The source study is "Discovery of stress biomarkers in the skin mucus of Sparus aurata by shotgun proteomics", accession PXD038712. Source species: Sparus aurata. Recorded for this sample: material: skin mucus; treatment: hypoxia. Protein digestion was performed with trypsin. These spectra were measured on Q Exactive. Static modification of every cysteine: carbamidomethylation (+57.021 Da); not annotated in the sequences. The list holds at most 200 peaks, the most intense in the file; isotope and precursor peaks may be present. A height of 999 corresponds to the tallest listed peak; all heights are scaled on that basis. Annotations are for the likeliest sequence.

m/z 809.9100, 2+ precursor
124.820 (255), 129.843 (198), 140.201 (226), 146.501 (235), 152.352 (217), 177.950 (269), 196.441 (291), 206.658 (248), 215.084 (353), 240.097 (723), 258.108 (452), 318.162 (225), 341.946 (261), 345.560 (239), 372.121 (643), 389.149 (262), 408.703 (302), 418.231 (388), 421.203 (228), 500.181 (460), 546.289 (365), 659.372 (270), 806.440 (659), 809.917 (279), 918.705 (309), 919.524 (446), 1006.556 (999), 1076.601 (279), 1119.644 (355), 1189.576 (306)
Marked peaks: 215.084 = a2 | 240.097 = internal EQ-H2O | 258.108 = internal EQ | 372.121 = b3 | 389.149 = internal MEQ | 418.231 = y4 | 500.181 = b4 | 546.289 = y5 | 659.372 = y6 | 806.440 = y7 | 919.524 = y8 | 1006.556 = y9 | 1119.644 = y10
Sequences that fit: {"[Gln->pyro-Glu]-QMEQISLFLQAAEK": "almost certain"}
Mods: cyclisation to pyroglutamate on the N-terminus
Calculated monoisotopic mass: 1617.8072 Da
Precursor neutral mass: 1617.805 Da
Order not shown by the fragments: Q1-E3, A11-K14